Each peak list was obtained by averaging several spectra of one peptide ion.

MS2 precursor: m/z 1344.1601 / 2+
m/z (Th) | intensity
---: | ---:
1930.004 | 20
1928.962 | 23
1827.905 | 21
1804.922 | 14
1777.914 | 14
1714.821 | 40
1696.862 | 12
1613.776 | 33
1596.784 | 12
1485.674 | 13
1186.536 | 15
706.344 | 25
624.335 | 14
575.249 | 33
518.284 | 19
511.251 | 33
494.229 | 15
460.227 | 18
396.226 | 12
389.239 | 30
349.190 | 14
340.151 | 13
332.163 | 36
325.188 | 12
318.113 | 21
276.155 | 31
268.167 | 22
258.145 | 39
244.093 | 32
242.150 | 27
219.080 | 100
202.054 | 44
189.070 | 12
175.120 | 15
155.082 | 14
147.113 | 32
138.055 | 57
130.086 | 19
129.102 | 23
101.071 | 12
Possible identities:
* AM(+15.99)LQDIATLTGGTVISEEIGMELEK with a sodium ion in place of a proton (+21.982 Da) (unlocalised): 99%
Protein: Chaperonin GroEL (groEL, P0A6F5) | Species: Escherichia coli
Assigned peaks: 101.071 -> imm Q | 129.102 -> y1-H2O | 130.086 -> y1-NH3 | 147.113 -> y1 | 155.082 -> b2-CH4SO | 189.070 -> internal GM | 219.080 -> b2 | 242.150 -> internal LQ | 244.093 -> internal QD | 258.145 -> y2-H2O | 268.167 -> b3-CH4SO | 276.155 -> y2 | 318.113 -> internal GME | 332.163 -> b3 | 389.239 -> y3 | 396.226 -> b4-CH4SO | 460.227 -> b4 | 511.251 -> b5-CH4SO | 518.284 -> y4 | 575.249 -> b5 | 624.335 -> b6-CH4SO | 706.344 -> y6 | 1186.536 -> y10 | 1613.776 -> y15 | 1714.821 -> y16 | 1827.905 -> y17 | 1928.962 -> y18

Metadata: The sample material stems from Escherichia coli. Precursor fragmentation: HCD.